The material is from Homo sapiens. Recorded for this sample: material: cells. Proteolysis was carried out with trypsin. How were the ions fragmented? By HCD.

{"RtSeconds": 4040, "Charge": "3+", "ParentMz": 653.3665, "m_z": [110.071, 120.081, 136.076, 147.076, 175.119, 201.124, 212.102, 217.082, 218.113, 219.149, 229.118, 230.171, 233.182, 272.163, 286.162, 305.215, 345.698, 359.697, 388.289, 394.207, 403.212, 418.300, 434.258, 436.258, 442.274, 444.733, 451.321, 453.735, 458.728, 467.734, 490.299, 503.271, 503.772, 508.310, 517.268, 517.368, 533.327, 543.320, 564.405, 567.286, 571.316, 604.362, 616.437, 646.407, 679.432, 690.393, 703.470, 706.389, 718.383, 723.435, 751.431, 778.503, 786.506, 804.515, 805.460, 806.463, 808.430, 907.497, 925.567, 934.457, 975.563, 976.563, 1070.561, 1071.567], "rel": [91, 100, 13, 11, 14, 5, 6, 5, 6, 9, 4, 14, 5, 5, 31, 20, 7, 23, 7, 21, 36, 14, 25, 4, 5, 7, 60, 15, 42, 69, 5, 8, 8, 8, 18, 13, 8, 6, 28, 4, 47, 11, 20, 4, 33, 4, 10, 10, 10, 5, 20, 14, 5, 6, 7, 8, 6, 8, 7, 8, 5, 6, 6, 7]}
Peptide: [TMTpro]-EHFSEVFVDLK[TMTpro]
Estimated confidence: confident, 99%
Mass error: -1.5 ppm | Explained intensity: 68% | Cleavages seen: 10 of 10 | Source protein: 5'-3' exoribonuclease 1 (XRN1, Q8IZH2) | Taxon: Homo sapiens
Explained peaks: 120.081 is immonium F | 110.071 is immonium H | 467.734 is b5++ | 451.321 is y1 | 571.316 is b2 | 458.728 is b5-H2O++ | 403.212 is b4++ | 679.432 is y3 | 286.162 is b2++ | 564.405 is y2 | 434.258 is b1 | 359.697 is b3++ | 394.207 is b4-H2O++ | 305.215 is whole tag | 517.268 is b6++ | 778.503 is y4 | 718.383 is b3 | 934.457 is b5 | 925.567 is y5 | 543.320 is a2 | 201.124 is internal EV-CO | 217.082 is internal SE | 690.393 is a3 | 229.118 is internal EV